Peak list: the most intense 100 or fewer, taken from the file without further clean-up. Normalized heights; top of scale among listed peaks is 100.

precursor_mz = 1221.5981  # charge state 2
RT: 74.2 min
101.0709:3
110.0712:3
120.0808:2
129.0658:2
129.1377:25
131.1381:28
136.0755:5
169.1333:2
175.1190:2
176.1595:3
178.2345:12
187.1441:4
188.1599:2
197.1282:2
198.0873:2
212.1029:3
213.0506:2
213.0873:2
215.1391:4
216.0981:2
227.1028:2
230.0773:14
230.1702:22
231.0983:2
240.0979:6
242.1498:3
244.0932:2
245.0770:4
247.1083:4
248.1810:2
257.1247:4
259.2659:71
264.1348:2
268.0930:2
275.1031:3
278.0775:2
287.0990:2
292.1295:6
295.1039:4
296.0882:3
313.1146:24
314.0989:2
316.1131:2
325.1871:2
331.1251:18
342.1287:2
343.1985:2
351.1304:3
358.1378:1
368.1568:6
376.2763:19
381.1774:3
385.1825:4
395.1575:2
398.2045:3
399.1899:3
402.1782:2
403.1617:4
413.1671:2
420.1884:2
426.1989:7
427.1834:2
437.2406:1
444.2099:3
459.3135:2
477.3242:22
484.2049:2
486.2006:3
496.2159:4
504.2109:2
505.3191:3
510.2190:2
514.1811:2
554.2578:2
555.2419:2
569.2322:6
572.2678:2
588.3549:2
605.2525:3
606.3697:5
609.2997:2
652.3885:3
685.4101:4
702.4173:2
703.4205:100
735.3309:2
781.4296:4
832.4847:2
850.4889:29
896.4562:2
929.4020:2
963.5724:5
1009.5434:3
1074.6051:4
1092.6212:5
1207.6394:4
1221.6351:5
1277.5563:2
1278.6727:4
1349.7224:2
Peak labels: 376.2763 -> y1 | 477.3242 -> y2 | 606.3697 -> y3 | 703.4205 -> y4 | 850.4889 -> y5 | 963.5724 -> y6 | 1092.6212 -> y7 | 1207.6394 -> y8 | 1278.6727 -> y9 | 1349.7224 -> y10 | 230.0773 -> b2 | 331.1251 -> b3 | 444.2099 -> b4 | 572.2678 -> b5 | 735.3309 -> b6 | 459.3135 -> y2-H2O | 588.3549 -> y3-H2O | 685.4101 -> y4-H2O | 832.4847 -> y5-H2O | 1074.6051 -> y7-H2O | 213.0506 -> b2-NH3 | 313.1146 -> b3-H2O | 314.0989 -> b3-NH3 | 426.1989 -> b4-H2O | 427.1834 -> b4-NH3 | 554.2578 -> b5-H2O | 555.2419 -> b5-NH3 | 187.1441 -> int(TL-CO) | 197.1282 -> int(TL-H2O) | 198.0873 -> int(NT-H2O) | 213.0873 -> int(TE-H2O) | 215.1391 -> int(TL) | 216.0981 -> int(NT) | 227.1028 -> int(PE) | 231.0983 -> int(TE) | 242.1498 -> int(LQ) | 245.0770 -> int(DE) | 264.1348 -> int(QY-CO) | 292.1295 -> int(QY) | 316.1131 -> int(ADE) | 325.1871 -> int(TLQ-H2O) | 343.1985 -> int(TLQ) | 420.1884 -> int(QYQ) | 101.0709 -> Q immonium | 120.0808 -> F immonium | 136.0755 -> Y immonium | 230.1702 -> intact tag | 129.1377 -> tag reporter | 131.1381 -> tag reporter
Top hit: DNTLQYQTEAADELFPETK[TMT6plex], confident, 99%
Modifications: a TMT 6/10/11-plex tag on K19
Chemical formula: C104[13C]4H165N24[15N]O39
Error: +0.6 ppm
Protein: Uncharacterized membrane protein YndM (yndM, O31816)
Residues: 156-174
Precursor neutral mass: 2441.182 Da

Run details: Sample origin: Bacillus subtilis PY79. Experimental condition: strain: PY79; material: mature spores; extract: high pH reversed-phase peptide fraction; fraction: 1. Proteolysis was carried out with trypsin. The peptides were measured on Orbitrap Fusion.